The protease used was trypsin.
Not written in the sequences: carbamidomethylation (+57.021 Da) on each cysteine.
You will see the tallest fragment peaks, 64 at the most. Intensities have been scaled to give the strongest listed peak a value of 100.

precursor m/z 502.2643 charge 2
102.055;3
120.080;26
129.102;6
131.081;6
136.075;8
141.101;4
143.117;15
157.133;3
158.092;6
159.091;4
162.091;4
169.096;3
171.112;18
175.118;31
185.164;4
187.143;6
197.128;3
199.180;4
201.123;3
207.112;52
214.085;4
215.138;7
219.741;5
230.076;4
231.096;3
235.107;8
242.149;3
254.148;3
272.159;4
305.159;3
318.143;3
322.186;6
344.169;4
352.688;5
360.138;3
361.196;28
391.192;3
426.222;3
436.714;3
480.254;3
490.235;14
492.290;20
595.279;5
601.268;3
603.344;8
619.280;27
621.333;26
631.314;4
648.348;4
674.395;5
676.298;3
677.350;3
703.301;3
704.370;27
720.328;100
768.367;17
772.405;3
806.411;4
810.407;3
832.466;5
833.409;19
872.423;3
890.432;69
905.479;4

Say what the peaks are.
{"102.055": "E immonium", "143.117": "a2", "158.092": "y1-17", "159.091": "W immonium", "171.112": "b2", "175.118": "y1", "187.143": "internal IT-28", "197.128": "internal IT-18", "215.138": "internal IT", "231.096": "internal TE", "254.148": "internal GIT-18", "272.159": "internal GIT", "344.169": "y2-17", "360.138": "internal TEE", "361.196": "y2", "436.714": "y7-18(2+)", "490.235": "y3", "601.268": "y4-18", "619.280": "y4", "703.301": "y5-17", "720.328": "y5", "833.409": "y6", "872.423": "y7-18", "890.432": "y7"}

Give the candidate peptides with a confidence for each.
LGITEEWR
Estimated probability: 0.99

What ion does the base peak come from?
The peak at m/z 720.328 comes from y5, that is, the last 5 residues (TEEWR), charge 1+.

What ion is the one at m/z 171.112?
That peak, m/z 171.112, is b2: the first 2 residues (LG), charge 1+.